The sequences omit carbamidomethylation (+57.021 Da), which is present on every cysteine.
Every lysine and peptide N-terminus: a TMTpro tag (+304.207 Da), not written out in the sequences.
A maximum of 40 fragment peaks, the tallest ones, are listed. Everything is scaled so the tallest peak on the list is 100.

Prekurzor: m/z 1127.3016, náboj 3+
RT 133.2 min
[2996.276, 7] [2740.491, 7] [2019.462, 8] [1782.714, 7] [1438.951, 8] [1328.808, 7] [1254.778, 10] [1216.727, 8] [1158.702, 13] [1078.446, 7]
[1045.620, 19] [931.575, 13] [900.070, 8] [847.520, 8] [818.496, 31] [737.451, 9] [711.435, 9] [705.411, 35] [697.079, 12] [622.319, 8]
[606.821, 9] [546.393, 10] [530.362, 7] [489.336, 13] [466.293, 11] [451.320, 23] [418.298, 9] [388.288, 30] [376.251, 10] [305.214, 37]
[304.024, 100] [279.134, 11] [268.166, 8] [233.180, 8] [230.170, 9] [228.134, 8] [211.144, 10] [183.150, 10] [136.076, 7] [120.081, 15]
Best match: AITDIINIGIGGSDLGPLMVTEALKPY (0.90)
Mods: only the fixed ones | Chemical formula: C141[13C]14H257N31[15N]4O45S | Monoisotopic mass: 3378.8970 Da | Matched intensity: 38% | Bond coverage: 10 of 26 | Precursor neutral mass: 3378.883 Da | Order not shown by the fragments: T3-D4, G9-I10, G11-L24, P26-Y27
Marked peaks:
- 305.21: cleaved tag
- 705.41: b4
- 818.50: b5
- 1045.62: b7
- 1158.70: b8
- 489.34: b2
- 931.58: b6
- 279.13: y2
- 376.25: b1
- 711.44: y3
- 228.13: internal GIG
- 268.17: internal LGP
- 1328.81: b10
- 136.08: Imm-Y

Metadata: The material is from Rattus norvegicus. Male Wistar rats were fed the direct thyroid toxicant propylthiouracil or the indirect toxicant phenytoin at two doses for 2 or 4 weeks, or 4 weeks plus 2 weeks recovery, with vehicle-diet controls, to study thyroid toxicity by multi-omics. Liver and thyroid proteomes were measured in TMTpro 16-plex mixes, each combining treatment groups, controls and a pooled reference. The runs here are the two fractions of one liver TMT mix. Sample conditions: strain: Wistar (RjHan:WI), male; material: liver; fraction: 1. Proteins were proteolysed with trypsin. The instrument was Q Exactive HF, and the fragmentation method was HCD.